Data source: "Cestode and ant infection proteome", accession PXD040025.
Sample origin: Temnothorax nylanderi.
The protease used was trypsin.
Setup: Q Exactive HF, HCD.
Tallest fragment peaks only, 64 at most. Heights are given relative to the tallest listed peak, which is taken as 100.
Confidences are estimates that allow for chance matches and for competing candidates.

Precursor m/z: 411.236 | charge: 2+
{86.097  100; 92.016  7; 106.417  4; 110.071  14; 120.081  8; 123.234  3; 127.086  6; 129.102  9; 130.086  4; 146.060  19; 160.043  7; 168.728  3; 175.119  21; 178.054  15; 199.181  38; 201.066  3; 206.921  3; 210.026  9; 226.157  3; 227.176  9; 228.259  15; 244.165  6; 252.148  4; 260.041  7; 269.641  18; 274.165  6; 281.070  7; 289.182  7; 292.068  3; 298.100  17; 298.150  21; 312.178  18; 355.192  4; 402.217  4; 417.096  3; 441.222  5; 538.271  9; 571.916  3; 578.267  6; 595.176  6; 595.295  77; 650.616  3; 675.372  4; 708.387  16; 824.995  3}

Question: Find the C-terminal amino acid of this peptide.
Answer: That is arginine (R).

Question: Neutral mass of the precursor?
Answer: Applying (m/z − 1.00728) × 2 yields 820.457 Da.

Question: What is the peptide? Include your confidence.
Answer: LLGPEHR
Reliability: 0.99
Could also be: none found

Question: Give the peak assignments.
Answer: [(175.119, "y1"), (312.178, "y2"), (441.222, "y3"), (538.271, "y4"), (269.641, "y4++"), (595.295, "y5"), (298.150, "y5++"), (708.387, "y6"), (227.176, "b2"), (578.267, "y5-NH3"), (199.181, "a2"), (86.097, "imm L/I"), (110.071, "imm H")]

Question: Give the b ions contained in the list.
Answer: b2.

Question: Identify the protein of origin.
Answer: Uncharacterized protein LOC112459515 (LOC112459515, A0A6J1QFG1, Temnothorax curvispinosus), residues 109 to 115 (other genes whose proteins hold it: 5).